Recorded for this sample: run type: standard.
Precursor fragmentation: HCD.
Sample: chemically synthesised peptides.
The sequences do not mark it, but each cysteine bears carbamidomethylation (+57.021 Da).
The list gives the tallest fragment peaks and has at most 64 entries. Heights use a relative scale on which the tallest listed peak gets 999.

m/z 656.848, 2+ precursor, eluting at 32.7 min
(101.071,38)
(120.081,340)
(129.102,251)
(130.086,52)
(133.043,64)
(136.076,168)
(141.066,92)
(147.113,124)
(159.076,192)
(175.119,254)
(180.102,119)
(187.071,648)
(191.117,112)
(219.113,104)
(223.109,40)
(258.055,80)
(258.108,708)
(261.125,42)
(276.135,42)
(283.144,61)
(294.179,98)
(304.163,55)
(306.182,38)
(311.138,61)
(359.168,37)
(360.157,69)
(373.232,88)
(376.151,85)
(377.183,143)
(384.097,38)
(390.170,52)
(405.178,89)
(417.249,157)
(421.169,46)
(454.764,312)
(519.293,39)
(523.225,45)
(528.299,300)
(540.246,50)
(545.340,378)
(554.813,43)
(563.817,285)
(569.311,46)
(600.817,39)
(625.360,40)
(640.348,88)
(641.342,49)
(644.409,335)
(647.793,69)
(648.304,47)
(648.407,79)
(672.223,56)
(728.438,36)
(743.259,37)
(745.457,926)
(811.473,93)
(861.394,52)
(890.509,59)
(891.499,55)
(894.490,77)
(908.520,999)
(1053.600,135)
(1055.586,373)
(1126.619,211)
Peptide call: GEAFYTVKLER
Conf.: 0.99
Modifications: none; Molecular formula: C60H93N15O18; Bond coverage: 9 of 10; Residues the ladder does not order: G1-E2
Peaks accounted for:
120.081  Imm-F
136.076  Imm-Y
159.076  a2
175.119  y1
187.071  b2
191.117  int. AF-CO
219.113  int. AF
258.108  b3
283.144  int. FY-CO
304.163  y2
311.138  int. FY
373.232  y6++
377.183  a4
405.178  b4
417.249  y3
454.764  y7++
519.293  y8-H2O++
528.299  y8++
545.340  y4
554.813  y9-H2O++
563.817  y9++
644.409  y5
745.457  y6
890.509  y7-H2O
891.499  y7-NH3
908.520  y7
1055.586  y8
1126.619  y9